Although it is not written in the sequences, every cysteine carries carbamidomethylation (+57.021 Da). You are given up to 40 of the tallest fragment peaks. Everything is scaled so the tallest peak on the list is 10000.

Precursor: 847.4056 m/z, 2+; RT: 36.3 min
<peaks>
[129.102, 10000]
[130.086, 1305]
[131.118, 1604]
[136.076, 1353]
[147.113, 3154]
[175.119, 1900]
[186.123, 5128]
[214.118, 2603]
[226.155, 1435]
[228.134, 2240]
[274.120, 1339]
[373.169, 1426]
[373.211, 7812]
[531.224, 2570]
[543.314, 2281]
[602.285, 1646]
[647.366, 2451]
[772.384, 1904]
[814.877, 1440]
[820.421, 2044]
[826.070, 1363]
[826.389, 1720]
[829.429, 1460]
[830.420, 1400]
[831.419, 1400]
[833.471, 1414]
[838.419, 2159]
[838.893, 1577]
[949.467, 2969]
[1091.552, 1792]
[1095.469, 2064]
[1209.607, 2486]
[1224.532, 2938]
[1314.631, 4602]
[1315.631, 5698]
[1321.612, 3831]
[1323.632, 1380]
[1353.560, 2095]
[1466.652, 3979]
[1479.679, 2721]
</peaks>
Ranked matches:
* KVLEECYGINDPEK, probability 99%
PTMs: only the fixed ones
Formula: C73H116N18O26S
Bonds covered: 8 of 13
Observed mass: 1692.797 Da
Stretches of unproven order: K1-V2, C6-Y7, G8-I9, N10-D11, P12-E13
Assignments:
y1-H2O 129.102
y1-NH3 130.086
immonium Y 136.076
y1 147.113
y3 373.211
y5 602.285
y7 772.384
parent-H2O^2+ 838.419
parent-NH3^2+ 838.893
y9 1095.469
y10 1224.532
b11 1321.612
y11 1353.560
y12 1466.652

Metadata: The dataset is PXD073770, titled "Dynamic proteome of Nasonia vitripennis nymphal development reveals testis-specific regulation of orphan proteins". Taxon: Nasonia vitripennis. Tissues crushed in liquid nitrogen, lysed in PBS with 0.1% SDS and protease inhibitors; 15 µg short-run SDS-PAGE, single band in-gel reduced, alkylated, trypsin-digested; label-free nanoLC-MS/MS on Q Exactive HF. The protease used was trypsin. The measurements were made on Q Exactive HF.